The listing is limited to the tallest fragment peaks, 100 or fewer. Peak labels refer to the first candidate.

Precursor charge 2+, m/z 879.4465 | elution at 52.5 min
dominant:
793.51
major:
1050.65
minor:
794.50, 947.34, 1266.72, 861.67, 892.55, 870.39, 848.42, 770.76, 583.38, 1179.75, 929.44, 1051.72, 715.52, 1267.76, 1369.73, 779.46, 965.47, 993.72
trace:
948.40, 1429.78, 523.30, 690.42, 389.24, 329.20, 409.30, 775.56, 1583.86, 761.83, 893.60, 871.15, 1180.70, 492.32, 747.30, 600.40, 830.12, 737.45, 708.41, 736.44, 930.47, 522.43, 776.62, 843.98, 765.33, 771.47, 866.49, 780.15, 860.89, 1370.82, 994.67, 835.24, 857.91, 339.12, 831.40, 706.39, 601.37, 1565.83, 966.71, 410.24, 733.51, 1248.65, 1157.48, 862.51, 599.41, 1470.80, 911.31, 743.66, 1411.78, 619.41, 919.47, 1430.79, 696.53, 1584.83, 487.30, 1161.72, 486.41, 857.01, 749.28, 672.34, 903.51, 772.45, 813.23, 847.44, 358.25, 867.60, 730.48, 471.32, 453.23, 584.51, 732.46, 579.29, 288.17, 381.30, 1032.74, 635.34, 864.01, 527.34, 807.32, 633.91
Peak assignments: y3 +TLR 389.24; y4 +H(+57.02) 583.38; y6 +PL 793.51; y7 +V 892.55; y8 +T 993.72; y9 +G 1050.65; y10 +E 1179.75; y11 +S 1266.72; y12 +Y 1429.78; y12++ 715.52; y13++ +Q 779.46; y14++ +E 843.98; b3 +AEQ 329.20; b4 +Y 492.32; b6 +SE 708.41; b7 +G 765.33; b8 +T 866.49; b9 +V 965.47; b12 +PLH(+57.02) 1369.73; b14 +TL 1583.86; y6-H2O 775.56; b6-H2O 690.42; b7-H2O 747.30; b8-H2O 848.42; b9-H2O 947.34; parent-H2O++ 870.39; y4 isotope 584.51; y6 isotope 794.50; b8 isotope 867.60; y7 isotope 893.60; y8 isotope 994.67; y9 isotope 1051.72; y10 isotope 1180.70; y11 isotope 1267.76; b12 isotope 1370.82; y12 isotope 1430.79; b14 isotope 1584.83
Top hit: AEQYSEGTVPLH(+57.02)TLR - 90%
Molecular formula: C76H120N22O26 | Error: +2.3 ppm | Cleavages seen: 12 of 14

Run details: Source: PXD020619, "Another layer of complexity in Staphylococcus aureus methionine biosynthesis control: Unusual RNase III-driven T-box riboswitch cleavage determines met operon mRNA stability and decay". The analysed material came from Staphylococcus aureus subsp. aureus str. Newman. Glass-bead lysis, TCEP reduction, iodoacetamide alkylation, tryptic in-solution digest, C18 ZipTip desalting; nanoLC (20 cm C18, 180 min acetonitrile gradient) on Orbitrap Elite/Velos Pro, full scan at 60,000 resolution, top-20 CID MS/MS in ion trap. Sample conditions: strain: Newman; material: cells; medium: chemically defined medium without methionine; treatment: methionine addition after methionine deprivation; dose: 10 mM methionine; time: 60 min after methionine addition; method: Orbitrap Elite, label-free. Enzymatic digestion was performed using trypsin. Note that fragmentation was by CID. MS2 resolution: low (0.5 m/z tolerance).